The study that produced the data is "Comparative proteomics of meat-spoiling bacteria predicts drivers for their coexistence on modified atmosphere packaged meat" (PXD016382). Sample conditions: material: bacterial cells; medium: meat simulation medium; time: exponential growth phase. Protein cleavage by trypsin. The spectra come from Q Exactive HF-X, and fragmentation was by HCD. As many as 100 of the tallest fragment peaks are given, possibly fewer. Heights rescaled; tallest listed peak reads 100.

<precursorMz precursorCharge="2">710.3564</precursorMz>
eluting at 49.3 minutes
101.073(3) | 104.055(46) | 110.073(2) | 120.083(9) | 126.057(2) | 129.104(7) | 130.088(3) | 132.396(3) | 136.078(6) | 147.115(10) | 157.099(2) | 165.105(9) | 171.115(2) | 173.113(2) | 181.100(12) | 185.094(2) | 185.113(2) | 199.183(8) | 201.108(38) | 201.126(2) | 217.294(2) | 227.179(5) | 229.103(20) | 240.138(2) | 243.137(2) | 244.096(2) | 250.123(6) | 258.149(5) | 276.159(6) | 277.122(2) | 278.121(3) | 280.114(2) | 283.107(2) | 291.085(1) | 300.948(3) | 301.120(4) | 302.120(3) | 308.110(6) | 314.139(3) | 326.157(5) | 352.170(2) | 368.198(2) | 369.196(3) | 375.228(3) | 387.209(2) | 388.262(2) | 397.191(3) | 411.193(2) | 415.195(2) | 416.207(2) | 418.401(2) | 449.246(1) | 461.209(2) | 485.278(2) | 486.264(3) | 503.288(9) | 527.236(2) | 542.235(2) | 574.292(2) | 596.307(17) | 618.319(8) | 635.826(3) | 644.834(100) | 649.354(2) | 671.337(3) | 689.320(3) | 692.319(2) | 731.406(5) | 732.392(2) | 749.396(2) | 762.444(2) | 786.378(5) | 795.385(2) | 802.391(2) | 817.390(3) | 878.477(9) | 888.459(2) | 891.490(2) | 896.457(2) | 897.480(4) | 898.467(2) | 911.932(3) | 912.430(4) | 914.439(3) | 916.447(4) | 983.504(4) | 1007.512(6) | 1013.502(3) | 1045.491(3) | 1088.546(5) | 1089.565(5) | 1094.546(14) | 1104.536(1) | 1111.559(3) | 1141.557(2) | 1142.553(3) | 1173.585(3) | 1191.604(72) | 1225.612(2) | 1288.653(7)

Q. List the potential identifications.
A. MPPSEFIDQVEK
Certainty: 99%
Could also be: -

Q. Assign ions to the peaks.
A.
101.07 → immonium Q
104.06 → immonium M
120.08 → immonium F
129.10 → y1-H2O
130.09 → y1-NH3
147.12 → y1
157.10 → internal PS-CO
185.09 → internal PS
201.11 → a2
229.10 → b2
244.10 → internal DQ
258.15 → y2-H2O
276.16 → y2
277.12 → internal EF
314.14 → internal PSE
326.16 → b3
375.23 → y3
411.19 → internal PPSE
461.21 → internal PSEF
485.28 → y4-H2O
486.26 → y4-NH3
503.29 → y4
542.24 → b5
574.29 → internal PSEFI
596.31 → y10(2+)
618.32 → y5
635.83 → y11-H2O(2+)
644.83 → y11(2+)
689.32 → internal PSEFID
731.41 → y6
802.39 → b7
878.48 → y7
1007.51 → y8
1094.55 → y9
1173.59 → y10-H2O
1191.60 → y10
1288.65 → y11

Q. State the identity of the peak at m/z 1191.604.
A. Ion y10 is the peak at m/z 1191.604: the last 10 residues (PSEFIDQVEK), charge 1+.

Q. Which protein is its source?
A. Glutathione peroxidase (CKN69_00690, A0A2R7ZY97, Carnobacterium divergens), residues 141 to 152; the same sequence is also encoded elsewhere (other genes: 1).